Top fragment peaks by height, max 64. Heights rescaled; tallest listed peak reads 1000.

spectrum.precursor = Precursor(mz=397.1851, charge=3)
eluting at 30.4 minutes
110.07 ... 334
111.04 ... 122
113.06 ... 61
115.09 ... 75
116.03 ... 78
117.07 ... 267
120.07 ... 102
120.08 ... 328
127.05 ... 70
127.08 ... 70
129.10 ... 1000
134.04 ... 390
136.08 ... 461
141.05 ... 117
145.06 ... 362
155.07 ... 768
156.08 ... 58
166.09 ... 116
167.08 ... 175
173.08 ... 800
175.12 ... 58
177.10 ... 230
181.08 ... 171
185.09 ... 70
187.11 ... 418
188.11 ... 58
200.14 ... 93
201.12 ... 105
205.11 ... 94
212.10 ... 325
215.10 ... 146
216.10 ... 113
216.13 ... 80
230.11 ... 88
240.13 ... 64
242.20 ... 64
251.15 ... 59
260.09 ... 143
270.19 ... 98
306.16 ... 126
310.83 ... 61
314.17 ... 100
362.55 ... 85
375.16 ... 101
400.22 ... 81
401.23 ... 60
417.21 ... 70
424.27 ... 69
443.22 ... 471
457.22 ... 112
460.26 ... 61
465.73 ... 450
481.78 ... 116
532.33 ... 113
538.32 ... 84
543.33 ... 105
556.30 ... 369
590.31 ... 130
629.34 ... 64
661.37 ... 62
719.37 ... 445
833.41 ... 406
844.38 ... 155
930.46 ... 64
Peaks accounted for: Imm-H 110.07 | a2 117.07 | b2-H2O 127.05 | Imm-Y 136.08 | b2 145.06 | b3 260.09 | y2 306.16 | y7³⁺ 310.83 | int PNY 375.16 | y6²⁺ 417.21 | y3 443.22 | y7-NH3²⁺ 457.22 | y7²⁺ 465.73 | y4 556.30 | y5 719.37 | y6 833.41 | y7 930.46
Ranked matches: {"SGDPNYLHRM": "99%"}
Modified residues: none
Share of listed intensity explained: 35%
Backbone bonds with an ion: 7 of 9
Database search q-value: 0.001
From protein: Serine/threonine-protein phosphatase 2A 65 kDa regulatory subunit A alpha isoform (PPP2R1A, P30153)
Location: 490-499
Organism: Homo sapiens
Residues the ladder does not order: S1-G2, R9-M10

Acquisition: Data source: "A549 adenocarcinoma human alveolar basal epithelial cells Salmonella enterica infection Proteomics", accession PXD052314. Species in the dataset: Escherichia coli and Homo sapiens. Experimental condition: strain: A549; material: cells. The peptides were not produced by a protease digestion step. Instrument = Orbitrap Exploris 480; fragmentation = HCD.